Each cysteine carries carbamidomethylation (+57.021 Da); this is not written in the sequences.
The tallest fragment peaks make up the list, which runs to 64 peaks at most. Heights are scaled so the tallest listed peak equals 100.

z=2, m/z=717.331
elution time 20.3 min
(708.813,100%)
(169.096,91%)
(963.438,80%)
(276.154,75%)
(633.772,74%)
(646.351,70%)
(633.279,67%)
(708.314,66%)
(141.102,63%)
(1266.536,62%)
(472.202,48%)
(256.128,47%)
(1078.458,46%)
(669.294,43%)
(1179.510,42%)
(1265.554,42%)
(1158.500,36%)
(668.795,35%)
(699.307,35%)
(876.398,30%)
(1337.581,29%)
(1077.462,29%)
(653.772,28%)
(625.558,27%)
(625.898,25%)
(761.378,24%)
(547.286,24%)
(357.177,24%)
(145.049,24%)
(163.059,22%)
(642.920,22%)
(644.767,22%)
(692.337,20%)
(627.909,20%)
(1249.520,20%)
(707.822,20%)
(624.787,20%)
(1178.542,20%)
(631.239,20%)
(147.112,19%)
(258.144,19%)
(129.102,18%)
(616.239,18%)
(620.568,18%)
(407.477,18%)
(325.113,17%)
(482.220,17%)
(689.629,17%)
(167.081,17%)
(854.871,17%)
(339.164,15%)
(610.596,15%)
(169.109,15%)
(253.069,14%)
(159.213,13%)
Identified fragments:
* 129.102 = y1-H2O
* 141.102 = a2
* 147.112 = y1
* 169.096 = b2
* 256.128 = b3
* 258.144 = y2-H2O
* 276.154 = y2
* 339.164 = b4-H2O
* 357.177 = b4
* 482.220 = y8²⁺
* 547.286 = y4
* 633.279 = y11²⁺
* 646.351 = y5
* 668.795 = y12²⁺
* 669.294 = y12²⁺ isotope
* 708.314 = precursor-H2O²⁺
* 708.813 = precursor-NH3²⁺
* 761.378 = y6
* 876.398 = y7
* 963.438 = y8
* 1077.462 = y9
* 1158.500 = b11
* 1178.542 = y10
* 1265.554 = y11
Call: PASTNSDDVRDEK
Certainty: 99%
Calculated mass: 1432.6430 Da
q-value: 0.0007
Organism: Homo sapiens
Neutral mass: 1432.647 Da
Residues whose order the peaks leave open: R10-D11

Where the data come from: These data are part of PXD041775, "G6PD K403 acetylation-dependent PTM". The origin of the sample is Homo sapiens. The study asks which posttranslational modifications of G6PD depend on acetylation of lysine 403. Site-specifically acetylated, Flag-tagged G6PD (acetyl-K403, or a control variant) was expressed in HEK293T cells by genetic code expansion, co-expressed with active Fyn kinase or catalytically inactive Fyn. It was then immunoprecipitated and analysed by LC-MS/MS for modification sites. Conditions of this sample: strain: HEK293T; material: immunoprecipitated Flag-tagged G6PD (gel band); extract: anti-Flag immunoprecipitation, in-gel tryptic digest. Enzyme: trypsin. The fragmentation method was HCD, and the measurements were made on Q Exactive.